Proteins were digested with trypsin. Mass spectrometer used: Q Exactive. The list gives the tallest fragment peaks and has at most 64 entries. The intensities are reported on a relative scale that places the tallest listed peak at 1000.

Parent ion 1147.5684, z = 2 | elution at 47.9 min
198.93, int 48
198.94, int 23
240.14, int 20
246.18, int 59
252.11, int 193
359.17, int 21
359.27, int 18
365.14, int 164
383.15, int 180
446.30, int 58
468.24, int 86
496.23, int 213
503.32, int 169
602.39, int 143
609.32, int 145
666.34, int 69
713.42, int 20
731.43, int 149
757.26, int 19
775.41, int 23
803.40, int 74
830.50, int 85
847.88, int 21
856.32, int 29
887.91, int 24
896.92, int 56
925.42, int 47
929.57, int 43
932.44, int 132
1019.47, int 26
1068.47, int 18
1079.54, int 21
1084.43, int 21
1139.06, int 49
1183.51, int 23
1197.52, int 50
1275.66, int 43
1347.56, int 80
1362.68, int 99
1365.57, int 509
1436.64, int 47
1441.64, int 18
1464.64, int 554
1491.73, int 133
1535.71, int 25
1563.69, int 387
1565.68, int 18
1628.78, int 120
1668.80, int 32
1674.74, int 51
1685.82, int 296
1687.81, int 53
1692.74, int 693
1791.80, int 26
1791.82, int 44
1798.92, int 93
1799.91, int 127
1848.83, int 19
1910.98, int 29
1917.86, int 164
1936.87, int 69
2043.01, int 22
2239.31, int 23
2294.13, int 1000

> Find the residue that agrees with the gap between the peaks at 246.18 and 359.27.
Between the peaks lies a gap of 113.09, matching leucine or isoleucine (L/I), for which the residue mass is 113.08.

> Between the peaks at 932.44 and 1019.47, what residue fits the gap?
The gap comes to 87.03. The residue that fits is serine (S), residue mass 87.03.

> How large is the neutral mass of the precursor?
2293.122 Da, calculated as (m/z − 1.00728) × 2.

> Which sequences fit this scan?
HNMILGHESC[+57.0215]GEVVEVGSLVK (0.99)

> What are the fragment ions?
ion	m/z
parent	2294.13
b15	1692.74
b13	1464.64
b12	1365.57
b14	1563.69
y16	1685.82
b4	496.23
b2	252.11
b3	383.15
y5	503.32
b18-H2O	1917.86
b3-H2O	365.14
y7	731.43
b5	609.32
y6	602.39
y14	1491.73
b8	932.44
y17 isotope	1799.91
y15	1628.78
y13	1362.68
y17	1798.92
a4	468.24
y8	830.50
b12-H2O	1347.56
b7	803.40
b6	666.34
y2	246.18
y4	446.30
b15-H2O	1674.74
parent-NH3++	1139.06
a13	1436.64
b16	1791.82
y9	929.57
y12	1275.66
y16-NH3	1668.80
b9	1019.47
a14	1535.71
a7	775.41
y19	2043.01
int. NMI	359.17
y7-H2O	713.42
b17	1848.83
y3	359.27

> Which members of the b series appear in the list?
b2, b3, b4, b5, b6, b7, b8, b9, b12, b13, b14, b15, b16 and b17.

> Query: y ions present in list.
y2, y3, y4, y5, y6, y7, y8, y9, y12, y13, y14, y15, y16, y17 and y19.

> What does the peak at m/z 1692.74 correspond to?
m/z 1692.74 represents b15, namely the first 15 residues (HNMILGHESCGEVVE), charge 1+.

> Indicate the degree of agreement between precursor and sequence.
A theoretical m/z of 1147.5670 puts the error at +1.2 ppm.